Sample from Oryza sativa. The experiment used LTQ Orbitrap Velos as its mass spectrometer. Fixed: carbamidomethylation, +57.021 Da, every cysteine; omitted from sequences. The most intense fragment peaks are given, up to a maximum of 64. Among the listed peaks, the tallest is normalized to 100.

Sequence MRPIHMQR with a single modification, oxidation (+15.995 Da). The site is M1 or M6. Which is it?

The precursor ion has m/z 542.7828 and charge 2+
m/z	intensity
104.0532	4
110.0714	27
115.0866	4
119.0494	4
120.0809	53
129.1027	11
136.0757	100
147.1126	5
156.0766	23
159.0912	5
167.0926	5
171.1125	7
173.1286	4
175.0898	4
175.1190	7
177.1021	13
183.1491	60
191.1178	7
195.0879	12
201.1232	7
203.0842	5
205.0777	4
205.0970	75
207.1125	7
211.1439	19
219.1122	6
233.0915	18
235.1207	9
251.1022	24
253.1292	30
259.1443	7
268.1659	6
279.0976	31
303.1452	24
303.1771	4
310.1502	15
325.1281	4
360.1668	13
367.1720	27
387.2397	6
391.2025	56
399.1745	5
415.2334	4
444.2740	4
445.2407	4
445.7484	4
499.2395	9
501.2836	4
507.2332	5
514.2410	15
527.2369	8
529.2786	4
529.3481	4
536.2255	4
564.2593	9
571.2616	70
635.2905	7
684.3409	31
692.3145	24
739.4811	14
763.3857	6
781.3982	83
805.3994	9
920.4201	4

The modification is placed on M1, which gives M[Oxidation]RPIHMQR. The observation of y6++ at 391.2025, y4 at 571.2616 and y6 at 781.3982 is consistent with M1 and inconsistent with M6.

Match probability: 99%
Ion assignments:
ion	m/z
immonium M	104.0532
immonium H	110.0714
y1	175.1190
y2	303.1771
y6++	391.2025
y4	571.2616
y5	684.3409
y6	781.3982